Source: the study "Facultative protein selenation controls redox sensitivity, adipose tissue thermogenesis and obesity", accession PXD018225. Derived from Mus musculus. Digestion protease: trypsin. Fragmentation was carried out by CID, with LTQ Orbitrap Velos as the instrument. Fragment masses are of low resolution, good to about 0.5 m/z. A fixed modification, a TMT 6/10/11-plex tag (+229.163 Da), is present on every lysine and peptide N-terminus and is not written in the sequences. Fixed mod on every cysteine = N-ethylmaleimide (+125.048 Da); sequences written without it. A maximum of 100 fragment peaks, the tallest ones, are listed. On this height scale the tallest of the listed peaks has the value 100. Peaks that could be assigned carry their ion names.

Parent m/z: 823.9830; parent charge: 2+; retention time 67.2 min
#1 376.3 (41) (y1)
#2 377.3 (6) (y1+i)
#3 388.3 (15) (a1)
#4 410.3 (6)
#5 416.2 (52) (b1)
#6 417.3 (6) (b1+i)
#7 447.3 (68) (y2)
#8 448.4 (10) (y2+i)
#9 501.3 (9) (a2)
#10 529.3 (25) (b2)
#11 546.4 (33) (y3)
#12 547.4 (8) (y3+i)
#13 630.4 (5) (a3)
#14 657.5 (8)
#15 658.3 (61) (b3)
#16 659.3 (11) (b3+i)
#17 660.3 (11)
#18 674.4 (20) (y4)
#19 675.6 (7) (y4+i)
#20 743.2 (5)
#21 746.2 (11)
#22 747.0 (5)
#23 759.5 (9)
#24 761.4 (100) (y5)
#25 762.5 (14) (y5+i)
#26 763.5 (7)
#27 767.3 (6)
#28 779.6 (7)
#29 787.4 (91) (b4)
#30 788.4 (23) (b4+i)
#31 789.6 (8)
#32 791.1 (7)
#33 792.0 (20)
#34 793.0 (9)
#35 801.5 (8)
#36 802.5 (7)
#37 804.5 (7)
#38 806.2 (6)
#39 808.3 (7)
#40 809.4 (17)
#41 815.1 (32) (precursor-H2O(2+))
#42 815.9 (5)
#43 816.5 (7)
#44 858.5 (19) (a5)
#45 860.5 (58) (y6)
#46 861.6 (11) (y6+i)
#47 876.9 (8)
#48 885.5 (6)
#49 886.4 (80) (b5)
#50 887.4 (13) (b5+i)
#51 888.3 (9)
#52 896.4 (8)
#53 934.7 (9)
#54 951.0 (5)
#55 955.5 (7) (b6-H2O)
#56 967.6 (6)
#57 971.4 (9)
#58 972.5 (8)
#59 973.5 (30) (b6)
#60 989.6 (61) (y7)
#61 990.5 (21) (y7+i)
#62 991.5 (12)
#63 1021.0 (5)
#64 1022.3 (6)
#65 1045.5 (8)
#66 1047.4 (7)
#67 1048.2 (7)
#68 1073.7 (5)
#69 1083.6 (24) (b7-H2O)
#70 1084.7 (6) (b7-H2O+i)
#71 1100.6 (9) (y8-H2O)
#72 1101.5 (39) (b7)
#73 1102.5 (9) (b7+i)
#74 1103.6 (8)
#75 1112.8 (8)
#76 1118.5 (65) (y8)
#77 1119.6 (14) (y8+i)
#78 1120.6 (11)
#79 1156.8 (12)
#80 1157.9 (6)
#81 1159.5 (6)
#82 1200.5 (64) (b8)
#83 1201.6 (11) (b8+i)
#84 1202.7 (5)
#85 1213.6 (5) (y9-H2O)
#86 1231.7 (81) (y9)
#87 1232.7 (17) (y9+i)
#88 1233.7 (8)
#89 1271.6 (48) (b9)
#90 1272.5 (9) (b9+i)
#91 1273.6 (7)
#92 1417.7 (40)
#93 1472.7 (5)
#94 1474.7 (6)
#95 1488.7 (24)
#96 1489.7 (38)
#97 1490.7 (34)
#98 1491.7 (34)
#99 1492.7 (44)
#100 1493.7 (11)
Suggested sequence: WLEEVSQVAK [very strong]
Precursor mass error: +4.2 ppm | Explained intensity: 69% | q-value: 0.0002 | From protein: Numb-like protein (Numbl, O08919) | Organism: Mus musculus | Measured neutral mass: 1645.951 Da | Order not shown by the fragments: none